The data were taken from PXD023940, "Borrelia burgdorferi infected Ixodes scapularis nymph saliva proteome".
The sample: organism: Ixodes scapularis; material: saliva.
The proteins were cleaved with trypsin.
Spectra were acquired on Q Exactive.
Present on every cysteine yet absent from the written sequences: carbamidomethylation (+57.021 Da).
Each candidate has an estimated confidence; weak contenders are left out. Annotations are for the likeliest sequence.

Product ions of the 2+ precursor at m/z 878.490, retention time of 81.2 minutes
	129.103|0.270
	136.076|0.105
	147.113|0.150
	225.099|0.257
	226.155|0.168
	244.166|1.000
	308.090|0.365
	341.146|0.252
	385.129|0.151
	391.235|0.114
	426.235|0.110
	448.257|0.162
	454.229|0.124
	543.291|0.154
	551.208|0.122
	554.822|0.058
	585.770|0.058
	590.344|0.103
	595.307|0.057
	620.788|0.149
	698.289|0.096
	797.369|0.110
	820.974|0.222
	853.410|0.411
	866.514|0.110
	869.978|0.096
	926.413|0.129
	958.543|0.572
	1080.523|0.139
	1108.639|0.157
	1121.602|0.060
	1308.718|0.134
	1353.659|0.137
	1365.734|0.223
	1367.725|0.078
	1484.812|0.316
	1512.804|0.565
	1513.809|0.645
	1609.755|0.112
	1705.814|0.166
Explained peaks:
  147.113 y1 +K
  244.166 y2 +P
  391.235 y3 +F
  448.257 y4 +G
  820.974 y15++
  543.291 b5
  866.514 b8 +PLI
  1108.639 b10 +IE
  554.822 b10++
  590.344 b11++ +A
  1308.718 b12 +E
  1365.734 b13 +G
  1512.804 b14 +F
  129.103 y1-H2O
  226.155 y2-H2O
  1484.812 a14
  869.978 p-NH3++
  1513.809 b14 iso1
Peptide call: DAVTRPLIIEAEGFPK
Confidence: almost certain, 99%
Modified residues: none; Molecular formula: C80H130N20O24; Intensity explained: 55%; Observed mass: 1754.965 Da; Order not fixed by the main ion series: A2-R5, P6-I8, I9-E10